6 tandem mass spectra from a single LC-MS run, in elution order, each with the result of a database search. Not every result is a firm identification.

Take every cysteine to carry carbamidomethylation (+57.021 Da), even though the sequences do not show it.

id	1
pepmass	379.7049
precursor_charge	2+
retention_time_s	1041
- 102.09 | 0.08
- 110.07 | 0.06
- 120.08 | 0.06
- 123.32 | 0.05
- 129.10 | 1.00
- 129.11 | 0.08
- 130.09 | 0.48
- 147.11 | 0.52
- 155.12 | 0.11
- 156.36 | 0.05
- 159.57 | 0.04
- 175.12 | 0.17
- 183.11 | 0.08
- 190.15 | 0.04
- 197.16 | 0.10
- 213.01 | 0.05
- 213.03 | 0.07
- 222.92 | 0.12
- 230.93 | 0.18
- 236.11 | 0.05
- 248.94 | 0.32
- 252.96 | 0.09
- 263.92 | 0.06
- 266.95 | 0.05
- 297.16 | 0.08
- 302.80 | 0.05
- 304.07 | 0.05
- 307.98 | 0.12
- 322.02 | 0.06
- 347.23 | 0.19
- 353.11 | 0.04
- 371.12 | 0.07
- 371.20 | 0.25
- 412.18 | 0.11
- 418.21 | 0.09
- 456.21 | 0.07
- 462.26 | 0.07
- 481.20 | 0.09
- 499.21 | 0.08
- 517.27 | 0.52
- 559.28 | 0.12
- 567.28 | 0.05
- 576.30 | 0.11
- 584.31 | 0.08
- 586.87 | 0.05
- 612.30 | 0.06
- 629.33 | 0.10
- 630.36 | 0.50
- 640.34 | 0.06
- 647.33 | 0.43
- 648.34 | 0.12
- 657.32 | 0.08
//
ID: no confident match

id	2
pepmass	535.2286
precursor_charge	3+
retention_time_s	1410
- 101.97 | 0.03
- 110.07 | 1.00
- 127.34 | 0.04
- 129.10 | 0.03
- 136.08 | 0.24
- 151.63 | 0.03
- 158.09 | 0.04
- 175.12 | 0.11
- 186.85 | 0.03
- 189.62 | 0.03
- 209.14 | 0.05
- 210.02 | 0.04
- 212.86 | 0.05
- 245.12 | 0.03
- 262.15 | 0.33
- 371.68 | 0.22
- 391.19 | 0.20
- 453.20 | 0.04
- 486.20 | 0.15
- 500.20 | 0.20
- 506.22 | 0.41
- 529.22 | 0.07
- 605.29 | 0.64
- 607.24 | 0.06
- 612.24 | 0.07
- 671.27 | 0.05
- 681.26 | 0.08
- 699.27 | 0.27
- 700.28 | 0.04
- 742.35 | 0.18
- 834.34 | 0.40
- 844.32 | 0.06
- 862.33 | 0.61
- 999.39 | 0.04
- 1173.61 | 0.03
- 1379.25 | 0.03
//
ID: no reliable match

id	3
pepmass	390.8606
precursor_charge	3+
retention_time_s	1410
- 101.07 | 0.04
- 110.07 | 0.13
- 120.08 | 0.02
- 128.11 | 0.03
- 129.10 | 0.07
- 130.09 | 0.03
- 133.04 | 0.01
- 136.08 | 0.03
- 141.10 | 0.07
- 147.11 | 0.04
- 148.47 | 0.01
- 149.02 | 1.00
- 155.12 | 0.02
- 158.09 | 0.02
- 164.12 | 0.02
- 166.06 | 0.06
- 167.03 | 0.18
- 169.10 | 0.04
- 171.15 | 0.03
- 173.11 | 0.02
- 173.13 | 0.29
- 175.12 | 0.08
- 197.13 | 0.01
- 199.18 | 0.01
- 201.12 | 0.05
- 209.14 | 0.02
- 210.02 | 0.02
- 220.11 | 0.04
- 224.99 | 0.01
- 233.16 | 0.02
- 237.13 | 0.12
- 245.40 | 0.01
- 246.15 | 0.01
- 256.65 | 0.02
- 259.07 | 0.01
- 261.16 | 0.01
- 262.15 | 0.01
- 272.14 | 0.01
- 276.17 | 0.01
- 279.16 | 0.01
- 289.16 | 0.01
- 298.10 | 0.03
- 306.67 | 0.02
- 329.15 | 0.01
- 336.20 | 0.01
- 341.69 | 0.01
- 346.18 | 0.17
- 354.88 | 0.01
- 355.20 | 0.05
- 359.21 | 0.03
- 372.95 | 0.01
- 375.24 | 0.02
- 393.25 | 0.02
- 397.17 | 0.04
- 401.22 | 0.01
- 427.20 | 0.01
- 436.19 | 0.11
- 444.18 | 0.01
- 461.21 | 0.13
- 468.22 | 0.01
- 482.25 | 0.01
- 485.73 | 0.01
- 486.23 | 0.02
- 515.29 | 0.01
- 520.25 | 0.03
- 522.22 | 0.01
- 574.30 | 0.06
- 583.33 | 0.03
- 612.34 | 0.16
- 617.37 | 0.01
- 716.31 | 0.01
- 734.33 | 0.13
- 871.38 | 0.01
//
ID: TVVHCLN(+0.98)GGGR [very high, 99%]
Assignments:
173.13 → a(2)
346.18 → y(4)
461.21 → y(5)
110.07 → immonium H
734.33 → y(7)
436.19 → y(8)²⁺
175.12 → y(1)
574.30 → y(6)
201.12 → b(2)
397.17 → int. VHC
158.09 → y(1)-NH3
133.04 → immonium C(cam)
289.16 → y(3)
485.73 → y(9)²⁺
329.15 → y(4)-NH3
444.18 → y(5)-NH3
871.38 → y(8)
336.20 → int. VVH
272.14 → y(3)-NH3

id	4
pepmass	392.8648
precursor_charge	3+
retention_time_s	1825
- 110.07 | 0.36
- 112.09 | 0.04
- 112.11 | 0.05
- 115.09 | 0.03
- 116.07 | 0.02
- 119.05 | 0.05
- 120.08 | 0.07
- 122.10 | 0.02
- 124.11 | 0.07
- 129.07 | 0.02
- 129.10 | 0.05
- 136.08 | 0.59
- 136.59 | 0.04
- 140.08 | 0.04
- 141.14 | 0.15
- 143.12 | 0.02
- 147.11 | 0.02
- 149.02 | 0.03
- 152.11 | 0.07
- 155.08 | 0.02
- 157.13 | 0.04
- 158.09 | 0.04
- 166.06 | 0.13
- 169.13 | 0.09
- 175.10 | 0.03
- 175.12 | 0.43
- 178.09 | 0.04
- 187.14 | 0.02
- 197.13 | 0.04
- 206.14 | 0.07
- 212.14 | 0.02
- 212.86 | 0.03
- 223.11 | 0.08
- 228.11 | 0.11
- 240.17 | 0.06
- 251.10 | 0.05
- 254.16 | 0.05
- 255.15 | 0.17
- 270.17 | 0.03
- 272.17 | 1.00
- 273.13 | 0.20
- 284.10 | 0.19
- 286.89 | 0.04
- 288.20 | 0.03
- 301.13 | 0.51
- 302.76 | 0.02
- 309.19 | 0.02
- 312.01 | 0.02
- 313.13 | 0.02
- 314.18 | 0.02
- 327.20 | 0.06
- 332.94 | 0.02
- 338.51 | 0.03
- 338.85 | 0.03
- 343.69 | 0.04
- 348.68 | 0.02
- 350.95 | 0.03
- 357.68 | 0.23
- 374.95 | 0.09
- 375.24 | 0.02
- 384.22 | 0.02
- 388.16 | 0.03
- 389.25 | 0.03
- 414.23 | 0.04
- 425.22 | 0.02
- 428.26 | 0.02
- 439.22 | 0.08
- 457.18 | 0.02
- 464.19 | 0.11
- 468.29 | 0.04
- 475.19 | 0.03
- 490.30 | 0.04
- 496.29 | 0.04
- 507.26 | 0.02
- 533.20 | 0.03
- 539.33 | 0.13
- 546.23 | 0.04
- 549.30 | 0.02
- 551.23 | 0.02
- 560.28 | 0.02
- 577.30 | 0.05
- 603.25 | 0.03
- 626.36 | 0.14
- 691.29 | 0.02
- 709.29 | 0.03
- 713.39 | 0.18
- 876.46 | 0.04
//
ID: YHYSSAT(-18.01)IPR [high, 90%]
Assignments:
272.17 → y(2)
136.08 → immonium Y
301.13 → b(2)
175.12 → y(1)
110.07 → immonium H
273.13 → a(2)
713.39 → y(7)
255.15 → y(2)-NH3
626.36 → y(6)
539.33 → y(5)
464.19 → b(3)
169.13 → int. T(-18.01)I-CO
223.11 → int. YS-CO
254.16 → y(2)-H2O
251.10 → int. YS
136.59 → y(2)²⁺
112.09 → immonium R-NH3
468.29 → y(4)
197.13 → int. T(-18.01)I
158.09 → y(1)-NH3
876.46 → y(8)
338.85 → y(9)³⁺+i
388.16 → int. HYS
709.29 → b(6)
338.51 → y(9)³⁺
475.19 → int. HYSS
270.17 → y(5)²⁺
691.29 → b(6)-H2O
551.23 → b(4)
155.08 → int. AT(-18.01)
507.26 → y(9)²⁺

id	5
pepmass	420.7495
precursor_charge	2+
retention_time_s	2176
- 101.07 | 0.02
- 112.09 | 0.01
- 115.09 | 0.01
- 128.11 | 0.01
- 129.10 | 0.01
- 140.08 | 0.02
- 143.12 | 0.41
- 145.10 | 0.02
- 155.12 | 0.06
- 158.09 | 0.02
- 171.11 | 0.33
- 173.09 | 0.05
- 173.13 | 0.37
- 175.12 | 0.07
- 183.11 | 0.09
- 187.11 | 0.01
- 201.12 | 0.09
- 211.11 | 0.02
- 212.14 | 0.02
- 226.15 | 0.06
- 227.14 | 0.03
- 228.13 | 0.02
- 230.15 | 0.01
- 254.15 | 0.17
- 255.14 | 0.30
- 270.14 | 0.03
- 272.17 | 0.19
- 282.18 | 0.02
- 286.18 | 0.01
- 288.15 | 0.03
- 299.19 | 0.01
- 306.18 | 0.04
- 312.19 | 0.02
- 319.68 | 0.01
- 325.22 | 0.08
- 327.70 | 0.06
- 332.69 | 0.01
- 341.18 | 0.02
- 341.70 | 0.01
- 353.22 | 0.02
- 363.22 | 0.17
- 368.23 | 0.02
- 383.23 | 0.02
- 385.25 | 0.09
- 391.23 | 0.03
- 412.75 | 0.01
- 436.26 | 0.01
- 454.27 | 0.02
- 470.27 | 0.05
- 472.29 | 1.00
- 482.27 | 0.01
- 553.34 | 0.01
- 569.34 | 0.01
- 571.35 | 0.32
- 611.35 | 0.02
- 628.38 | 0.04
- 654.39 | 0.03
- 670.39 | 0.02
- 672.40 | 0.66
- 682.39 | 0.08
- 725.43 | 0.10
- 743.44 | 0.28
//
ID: VS(-18.01)TVSLPR [low, 60%]; alternatively VST(-18.01)VSLPR [very low, 25%]
Assignments under the best match:
472.29 → y(4)
672.40 → y(6)
173.13 → int. TV-CO
571.35 → y(5)
255.14 → y(2)-NH3
272.17 → y(2)
201.12 → int. TV
385.25 → y(3)
183.11 → int. TV-H2O
175.12 → y(1)
327.70 → y(6)-H2O²⁺
288.15 → int. TVS
270.14 → b(3)
654.39 → y(6)-H2O
454.27 → y(4)-H2O
368.23 → y(3)-NH3
228.13 → y(4)-NH3²⁺
158.09 → y(1)-NH3
553.34 → y(5)-H2O
286.18 → y(5)²⁺
187.11 → int. VS
112.09 → immonium R-NH3

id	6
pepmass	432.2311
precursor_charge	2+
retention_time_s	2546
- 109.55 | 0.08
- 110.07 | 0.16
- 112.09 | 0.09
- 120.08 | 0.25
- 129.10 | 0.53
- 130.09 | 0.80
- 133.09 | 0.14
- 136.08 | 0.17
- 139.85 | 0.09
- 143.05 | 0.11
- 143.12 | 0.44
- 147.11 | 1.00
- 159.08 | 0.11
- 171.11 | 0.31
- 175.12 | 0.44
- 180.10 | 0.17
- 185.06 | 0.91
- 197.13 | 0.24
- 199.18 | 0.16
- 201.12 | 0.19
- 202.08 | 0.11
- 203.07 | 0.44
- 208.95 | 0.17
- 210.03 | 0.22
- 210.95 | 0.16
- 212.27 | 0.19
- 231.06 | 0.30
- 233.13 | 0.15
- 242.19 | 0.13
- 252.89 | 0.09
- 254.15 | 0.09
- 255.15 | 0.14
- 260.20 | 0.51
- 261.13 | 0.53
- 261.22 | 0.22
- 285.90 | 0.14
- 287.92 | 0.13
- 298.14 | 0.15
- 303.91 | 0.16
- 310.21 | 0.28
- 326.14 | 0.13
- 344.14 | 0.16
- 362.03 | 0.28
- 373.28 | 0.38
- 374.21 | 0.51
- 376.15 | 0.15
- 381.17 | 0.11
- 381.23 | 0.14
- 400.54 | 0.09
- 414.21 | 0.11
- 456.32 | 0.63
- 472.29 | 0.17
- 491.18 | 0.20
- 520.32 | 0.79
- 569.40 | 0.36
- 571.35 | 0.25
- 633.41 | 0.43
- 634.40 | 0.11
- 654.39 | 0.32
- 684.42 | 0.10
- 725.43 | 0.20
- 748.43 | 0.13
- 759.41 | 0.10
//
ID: N(+0.98)DIM(+15.99)LIK [very high, 99%]
Assignments:
147.11 → y(1)
130.09 → y(1)-NH3
520.32 → y(4)
456.32 → y(4)-CH4SO
129.10 → y(1)-H2O
374.21 → int. IM(+15.99)L
260.20 → y(2)
203.07 → a(2)
373.28 → y(3)
569.40 → y(5)-CH4SO
231.06 → b(2)
491.18 → b(4)
344.14 → b(3)
376.15 → int. DIM(+15.99)
242.19 → y(2)-H2O
326.14 → b(3)-H2O
748.43 → y(6)
684.42 → y(6)-CH4SO

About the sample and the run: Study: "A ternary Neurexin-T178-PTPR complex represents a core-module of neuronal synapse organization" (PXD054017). The study's record names Mus musculus and Rattus norvegicus. Digest: trypsin.